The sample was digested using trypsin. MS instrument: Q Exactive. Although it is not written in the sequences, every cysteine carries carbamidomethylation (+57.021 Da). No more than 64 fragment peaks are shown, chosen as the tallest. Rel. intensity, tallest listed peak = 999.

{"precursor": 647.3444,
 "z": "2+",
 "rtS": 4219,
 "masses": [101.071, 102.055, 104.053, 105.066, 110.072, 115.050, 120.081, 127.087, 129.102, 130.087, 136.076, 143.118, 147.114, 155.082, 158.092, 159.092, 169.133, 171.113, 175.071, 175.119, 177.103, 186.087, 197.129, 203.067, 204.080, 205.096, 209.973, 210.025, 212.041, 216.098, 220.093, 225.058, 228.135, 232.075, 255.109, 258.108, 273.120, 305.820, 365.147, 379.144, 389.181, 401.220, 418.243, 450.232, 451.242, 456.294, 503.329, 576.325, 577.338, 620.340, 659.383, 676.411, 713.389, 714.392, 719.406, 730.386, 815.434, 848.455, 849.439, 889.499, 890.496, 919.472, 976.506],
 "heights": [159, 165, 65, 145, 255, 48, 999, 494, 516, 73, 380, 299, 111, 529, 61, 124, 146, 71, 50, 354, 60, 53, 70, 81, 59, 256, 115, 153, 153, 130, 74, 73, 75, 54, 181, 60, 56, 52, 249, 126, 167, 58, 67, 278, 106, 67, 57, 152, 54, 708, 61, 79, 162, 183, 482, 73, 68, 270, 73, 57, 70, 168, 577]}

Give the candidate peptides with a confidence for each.
  FGLGAEVGISTSR (99%)

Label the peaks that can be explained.
102.055 (imm E) | 120.081 (imm F) | 158.092 (y1-NH3) | 175.119 (y1) | 177.103 (a2) | 205.096 (b2) | 228.135 (internal GLG) | 258.108 (internal GAE) | 450.232 (y4) | 451.242 (y9-H2O++) | 620.340 (y6) | 719.406 (y7) | 848.455 (y8) | 919.472 (y9) | 976.506 (y10)

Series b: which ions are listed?
b2.

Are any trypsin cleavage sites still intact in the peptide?
No missed cleavages.

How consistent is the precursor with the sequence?
Error +1.4 ppm vs. calculated m/z 647.3435.

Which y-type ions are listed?
y1, y4, y6, y7, y8, y9 and y10.